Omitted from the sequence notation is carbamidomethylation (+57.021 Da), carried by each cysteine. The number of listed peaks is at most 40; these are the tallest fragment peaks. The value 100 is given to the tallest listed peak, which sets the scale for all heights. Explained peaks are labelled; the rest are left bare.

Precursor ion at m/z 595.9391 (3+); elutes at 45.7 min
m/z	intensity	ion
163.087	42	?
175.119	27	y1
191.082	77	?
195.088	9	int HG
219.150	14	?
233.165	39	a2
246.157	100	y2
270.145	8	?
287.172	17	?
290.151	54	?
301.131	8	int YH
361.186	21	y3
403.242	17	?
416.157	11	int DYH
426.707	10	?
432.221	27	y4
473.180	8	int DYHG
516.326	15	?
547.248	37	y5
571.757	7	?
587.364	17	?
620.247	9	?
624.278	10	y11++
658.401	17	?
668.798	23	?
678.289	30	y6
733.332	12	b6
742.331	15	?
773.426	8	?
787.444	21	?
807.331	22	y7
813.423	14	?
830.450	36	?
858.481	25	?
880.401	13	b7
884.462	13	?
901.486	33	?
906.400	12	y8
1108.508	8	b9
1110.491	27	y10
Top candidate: FLDYHGFVEMDADAR
Confidence: very high
Could also be: none close
Elemental formula: C80H112N20O25S
Calculated mass: 1784.7828 Da
Species: Candidatus Nitrospira
Measured neutral mass: 1784.795 Da
Order not shown by the fragments: F1-Y4

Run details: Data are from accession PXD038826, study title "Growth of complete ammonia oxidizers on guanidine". Source organism: Candidatus Nitrospira inopinata. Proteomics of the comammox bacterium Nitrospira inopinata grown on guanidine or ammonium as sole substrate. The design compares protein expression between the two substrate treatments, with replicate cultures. Proteolytic enzyme: trypsin. Data were collected with HCD fragmentation on Q Exactive HF.